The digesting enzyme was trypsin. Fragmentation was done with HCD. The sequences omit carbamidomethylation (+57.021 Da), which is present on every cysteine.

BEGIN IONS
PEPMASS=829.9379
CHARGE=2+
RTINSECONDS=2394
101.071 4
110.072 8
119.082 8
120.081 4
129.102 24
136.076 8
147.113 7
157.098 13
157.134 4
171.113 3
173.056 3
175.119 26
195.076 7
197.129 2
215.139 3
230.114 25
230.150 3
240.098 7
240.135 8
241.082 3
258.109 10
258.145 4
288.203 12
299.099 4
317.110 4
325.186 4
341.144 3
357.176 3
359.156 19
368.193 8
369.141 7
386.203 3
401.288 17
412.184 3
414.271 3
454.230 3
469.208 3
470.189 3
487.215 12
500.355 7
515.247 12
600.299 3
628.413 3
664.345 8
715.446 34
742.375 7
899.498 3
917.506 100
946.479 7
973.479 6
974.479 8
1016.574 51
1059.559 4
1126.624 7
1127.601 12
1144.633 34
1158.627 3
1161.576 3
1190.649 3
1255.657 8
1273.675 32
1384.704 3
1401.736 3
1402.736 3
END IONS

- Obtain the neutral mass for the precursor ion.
  Computed: 1657.861 Da. Method: (m/z − 1.00728) × 2.

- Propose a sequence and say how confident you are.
  [Carbamyl]-LTQEQVSDSQVLIR (prob. 85%)

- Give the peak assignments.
  101.071 -> Imm-Q | 129.102 -> a1 | 157.098 -> b1 | 175.119 -> y1 | 230.114 -> int. TQ | 230.150 -> a2 | 240.098 -> int. QE-H2O | 240.135 -> b2-H2O | 258.109 -> int. QE | 258.145 -> b2 | 288.203 -> y2 | 341.144 -> int. TQE-H2O | 357.176 -> int. EQV | 359.156 -> int. TQE | 368.193 -> b3-H2O | 386.203 -> b3 | 401.288 -> y3 | 487.215 -> int. TQEQ | 500.355 -> y4 | 515.247 -> b4 | 628.413 -> y5 | 715.446 -> y6 | 742.375 -> b6 | 899.498 -> y8-H2O | 917.506 -> y8 | 1016.574 -> y9 | 1126.624 -> y10-H2O | 1127.601 -> y10-NH3 | 1144.633 -> y10 | 1255.657 -> y11-H2O | 1273.675 -> y11 | 1384.704 -> y12-NH3 | 1401.736 -> y12 | 1402.736 -> y12+i

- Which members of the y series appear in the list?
  y1, y2, y3, y4, y5, y6, y8, y9, y10, y11 and y12.

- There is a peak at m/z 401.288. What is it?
  m/z 401.288 is y3: the last 3 residues (LIR), charge 1+.

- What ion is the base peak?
  What appears at m/z 917.506 is y8, namely the last 8 residues (SDSQVLIR), charge 1+.

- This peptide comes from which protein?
  ER membrane protein complex subunit 3 (Emc3, Q99KI3), residues 44 to 57.